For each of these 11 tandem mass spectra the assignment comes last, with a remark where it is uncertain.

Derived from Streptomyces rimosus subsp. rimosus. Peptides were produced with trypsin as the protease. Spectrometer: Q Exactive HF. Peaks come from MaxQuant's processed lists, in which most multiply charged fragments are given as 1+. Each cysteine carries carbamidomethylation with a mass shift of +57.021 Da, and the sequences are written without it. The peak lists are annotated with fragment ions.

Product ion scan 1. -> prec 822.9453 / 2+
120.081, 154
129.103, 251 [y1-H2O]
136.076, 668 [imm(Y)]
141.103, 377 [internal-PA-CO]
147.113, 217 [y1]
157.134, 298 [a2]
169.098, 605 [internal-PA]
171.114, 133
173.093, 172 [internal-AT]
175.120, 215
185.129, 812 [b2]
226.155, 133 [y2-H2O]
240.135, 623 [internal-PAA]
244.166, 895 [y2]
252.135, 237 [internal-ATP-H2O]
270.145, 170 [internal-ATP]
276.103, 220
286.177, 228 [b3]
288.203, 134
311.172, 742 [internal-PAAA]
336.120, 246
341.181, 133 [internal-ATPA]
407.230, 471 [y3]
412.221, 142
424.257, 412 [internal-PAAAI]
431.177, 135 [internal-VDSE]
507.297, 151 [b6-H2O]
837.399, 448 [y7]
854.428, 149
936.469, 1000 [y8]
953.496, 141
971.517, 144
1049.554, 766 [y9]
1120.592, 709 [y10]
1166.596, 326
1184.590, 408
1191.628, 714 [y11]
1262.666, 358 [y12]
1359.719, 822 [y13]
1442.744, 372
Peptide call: LATPAAAIVDSEVYPK [very strong]
PTMs: none
Formula: C75H121N17O24
Theoretical neutral mass: 1643.8770 Da
Precursor error: -0.6 ppm
Measured neutral mass: 1643.876 Da

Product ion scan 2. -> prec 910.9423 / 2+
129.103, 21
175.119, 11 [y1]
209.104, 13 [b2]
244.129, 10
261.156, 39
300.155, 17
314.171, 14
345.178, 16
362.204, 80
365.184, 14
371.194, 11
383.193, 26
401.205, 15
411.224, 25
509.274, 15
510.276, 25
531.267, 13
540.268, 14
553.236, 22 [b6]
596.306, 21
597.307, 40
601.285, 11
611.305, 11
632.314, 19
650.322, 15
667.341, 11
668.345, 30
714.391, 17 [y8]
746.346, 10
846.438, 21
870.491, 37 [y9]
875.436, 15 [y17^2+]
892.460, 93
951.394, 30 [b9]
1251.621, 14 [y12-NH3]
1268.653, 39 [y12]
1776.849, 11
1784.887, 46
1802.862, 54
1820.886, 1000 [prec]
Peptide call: AHSAGEPWDRPTGAGVGR [strong]
PTMs: none
Formula: C77H117N27O25
Theoretical neutral mass: 1819.8714 Da
Precursor error: -0.7 ppm
Measured neutral mass: 1819.870 Da

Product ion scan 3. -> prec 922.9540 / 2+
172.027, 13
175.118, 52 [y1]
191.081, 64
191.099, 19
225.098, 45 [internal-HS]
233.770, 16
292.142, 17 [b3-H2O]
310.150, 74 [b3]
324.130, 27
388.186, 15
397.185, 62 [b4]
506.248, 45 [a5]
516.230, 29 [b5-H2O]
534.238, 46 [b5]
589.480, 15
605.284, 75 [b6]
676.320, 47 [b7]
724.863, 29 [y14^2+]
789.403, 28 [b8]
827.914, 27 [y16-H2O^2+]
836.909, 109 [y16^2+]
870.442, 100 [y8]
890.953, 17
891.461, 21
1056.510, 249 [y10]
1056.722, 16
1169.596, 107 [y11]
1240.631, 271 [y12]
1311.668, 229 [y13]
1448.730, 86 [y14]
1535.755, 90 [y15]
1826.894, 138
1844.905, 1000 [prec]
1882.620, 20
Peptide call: TAHSHAALGEAGHSTLER [very strong]
PTMs: none
Formula: C76H121N27O27
Theoretical neutral mass: 1843.8925 Da
Precursor error: +0.5 ppm
Measured neutral mass: 1843.893 Da

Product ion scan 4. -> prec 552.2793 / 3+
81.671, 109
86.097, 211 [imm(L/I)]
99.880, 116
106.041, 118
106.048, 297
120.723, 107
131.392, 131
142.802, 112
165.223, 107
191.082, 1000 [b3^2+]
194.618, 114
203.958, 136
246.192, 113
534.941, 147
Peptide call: HQDRGEAARQLM[Oxidation]AR [weak]
Measured neutral mass: 1653.816 Da

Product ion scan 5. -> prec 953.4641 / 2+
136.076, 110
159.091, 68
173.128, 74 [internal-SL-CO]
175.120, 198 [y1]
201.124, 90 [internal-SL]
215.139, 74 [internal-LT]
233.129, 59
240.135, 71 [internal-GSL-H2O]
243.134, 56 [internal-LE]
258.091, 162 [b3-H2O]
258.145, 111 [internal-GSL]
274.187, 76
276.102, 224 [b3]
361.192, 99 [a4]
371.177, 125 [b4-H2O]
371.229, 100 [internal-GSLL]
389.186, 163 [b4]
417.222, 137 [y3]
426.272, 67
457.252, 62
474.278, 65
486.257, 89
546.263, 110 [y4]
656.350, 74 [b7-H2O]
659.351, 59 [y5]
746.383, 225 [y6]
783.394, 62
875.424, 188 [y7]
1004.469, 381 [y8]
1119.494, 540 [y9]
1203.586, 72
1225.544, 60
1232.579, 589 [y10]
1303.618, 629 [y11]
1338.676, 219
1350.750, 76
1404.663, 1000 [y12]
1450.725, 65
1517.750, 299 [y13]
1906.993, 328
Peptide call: MGSLLTALDEESLENQR [very strong]
PTMs: none
Formula: C78H132N22O31S
Theoretical neutral mass: 1904.9150 Da
Precursor error: -0.7 ppm
Measured neutral mass: 1904.914 Da

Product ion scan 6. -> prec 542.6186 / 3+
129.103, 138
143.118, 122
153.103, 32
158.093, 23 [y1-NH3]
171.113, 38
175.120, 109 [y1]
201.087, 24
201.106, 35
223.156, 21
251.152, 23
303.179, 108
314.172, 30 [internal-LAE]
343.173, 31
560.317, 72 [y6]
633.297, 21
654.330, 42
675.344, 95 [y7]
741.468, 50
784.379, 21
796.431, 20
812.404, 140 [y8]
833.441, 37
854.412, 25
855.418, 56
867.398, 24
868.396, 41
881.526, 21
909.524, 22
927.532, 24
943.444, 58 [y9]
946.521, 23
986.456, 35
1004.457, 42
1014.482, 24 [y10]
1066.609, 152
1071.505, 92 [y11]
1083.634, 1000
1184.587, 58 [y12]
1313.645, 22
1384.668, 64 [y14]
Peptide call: KLAELGAMHDSAAGVR [very strong]
PTMs: none
Formula: C68H116N22O22S
Theoretical neutral mass: 1624.8355 Da
Precursor error: -1.0 ppm
Measured neutral mass: 1624.834 Da

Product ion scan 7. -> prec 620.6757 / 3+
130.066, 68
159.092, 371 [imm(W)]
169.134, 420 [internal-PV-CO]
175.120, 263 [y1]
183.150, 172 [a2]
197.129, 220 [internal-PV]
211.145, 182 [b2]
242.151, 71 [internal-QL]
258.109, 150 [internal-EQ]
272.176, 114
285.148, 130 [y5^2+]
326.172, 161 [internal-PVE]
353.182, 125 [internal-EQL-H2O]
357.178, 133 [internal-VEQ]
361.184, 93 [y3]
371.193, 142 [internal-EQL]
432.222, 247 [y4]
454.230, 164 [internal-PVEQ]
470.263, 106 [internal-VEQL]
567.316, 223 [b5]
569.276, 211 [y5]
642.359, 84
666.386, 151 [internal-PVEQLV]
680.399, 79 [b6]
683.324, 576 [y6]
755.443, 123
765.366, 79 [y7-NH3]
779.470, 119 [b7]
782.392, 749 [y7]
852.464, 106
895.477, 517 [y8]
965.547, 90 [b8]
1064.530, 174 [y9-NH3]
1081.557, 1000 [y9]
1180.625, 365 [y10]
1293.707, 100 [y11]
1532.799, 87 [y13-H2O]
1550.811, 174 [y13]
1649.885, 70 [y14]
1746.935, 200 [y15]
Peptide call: LPVEQLVWIVNHAADR [very strong]
PTMs: none
Formula: C85H134N24O23
Theoretical neutral mass: 1859.0054 Da
Precursor error: -0.1 ppm
Measured neutral mass: 1859.005 Da

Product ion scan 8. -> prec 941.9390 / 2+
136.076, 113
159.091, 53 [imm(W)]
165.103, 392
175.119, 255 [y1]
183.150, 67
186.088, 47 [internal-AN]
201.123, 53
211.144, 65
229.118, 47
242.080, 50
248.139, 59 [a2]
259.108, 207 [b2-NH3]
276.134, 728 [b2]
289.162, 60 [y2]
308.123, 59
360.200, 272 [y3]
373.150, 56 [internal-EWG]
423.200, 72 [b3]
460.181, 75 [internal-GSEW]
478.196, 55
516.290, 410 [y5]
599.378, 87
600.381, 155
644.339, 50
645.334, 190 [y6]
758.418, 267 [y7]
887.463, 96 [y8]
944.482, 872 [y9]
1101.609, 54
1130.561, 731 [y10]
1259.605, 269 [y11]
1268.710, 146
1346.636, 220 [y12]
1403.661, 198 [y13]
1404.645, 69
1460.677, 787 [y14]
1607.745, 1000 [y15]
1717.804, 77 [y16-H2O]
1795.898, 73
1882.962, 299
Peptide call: FQFGGSEWGELEGVANR [very strong]
PTMs: none
Formula: C84H119N23O27
Theoretical neutral mass: 1881.8646 Da
Precursor error: -0.6 ppm
Measured neutral mass: 1881.863 Da

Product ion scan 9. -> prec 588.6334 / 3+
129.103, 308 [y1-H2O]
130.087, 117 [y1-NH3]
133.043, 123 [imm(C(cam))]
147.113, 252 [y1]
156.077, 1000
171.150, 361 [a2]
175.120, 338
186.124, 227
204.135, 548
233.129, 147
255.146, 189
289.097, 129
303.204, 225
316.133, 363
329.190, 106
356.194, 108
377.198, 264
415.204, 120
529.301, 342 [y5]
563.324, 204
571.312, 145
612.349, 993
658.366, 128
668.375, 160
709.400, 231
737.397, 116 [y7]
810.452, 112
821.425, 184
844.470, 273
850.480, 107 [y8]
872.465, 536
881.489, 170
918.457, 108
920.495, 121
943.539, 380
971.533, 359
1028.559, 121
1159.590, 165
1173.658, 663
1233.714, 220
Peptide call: VVCGAANNQLAHPGVEK [strong]
PTMs: only the fixed ones
Formula: C74H122N24O24S
Theoretical neutral mass: 1762.8785 Da
Precursor error: -0.0 ppm
Measured neutral mass: 1762.878 Da

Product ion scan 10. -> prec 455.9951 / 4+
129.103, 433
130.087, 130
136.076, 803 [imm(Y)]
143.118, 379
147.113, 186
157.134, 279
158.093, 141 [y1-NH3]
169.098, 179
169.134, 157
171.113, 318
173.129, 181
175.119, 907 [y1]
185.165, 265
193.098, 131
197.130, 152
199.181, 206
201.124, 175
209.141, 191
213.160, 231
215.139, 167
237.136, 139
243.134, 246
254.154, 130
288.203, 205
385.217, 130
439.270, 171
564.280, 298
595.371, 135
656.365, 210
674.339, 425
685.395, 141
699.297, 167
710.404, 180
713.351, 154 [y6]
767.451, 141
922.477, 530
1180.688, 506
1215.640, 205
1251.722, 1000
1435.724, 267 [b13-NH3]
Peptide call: IYQPVTVVAHGTWHGR [weak]
Measured neutral mass: 1819.951 Da

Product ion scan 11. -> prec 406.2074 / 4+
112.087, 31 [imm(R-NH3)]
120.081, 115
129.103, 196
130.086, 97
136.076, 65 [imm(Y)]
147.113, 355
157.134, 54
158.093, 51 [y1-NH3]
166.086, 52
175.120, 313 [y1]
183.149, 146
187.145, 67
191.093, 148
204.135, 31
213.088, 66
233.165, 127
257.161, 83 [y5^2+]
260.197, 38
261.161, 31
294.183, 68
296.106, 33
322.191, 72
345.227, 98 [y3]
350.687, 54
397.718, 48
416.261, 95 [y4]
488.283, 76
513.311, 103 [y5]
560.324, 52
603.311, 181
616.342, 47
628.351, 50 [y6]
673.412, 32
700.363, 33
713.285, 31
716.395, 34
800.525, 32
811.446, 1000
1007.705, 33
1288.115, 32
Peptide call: AYHHTSVTPDPAAVR [strong]
PTMs: none
Formula: C71H108N22O22
Theoretical neutral mass: 1620.8009 Da
Precursor error: -0.2 ppm
Measured neutral mass: 1620.800 Da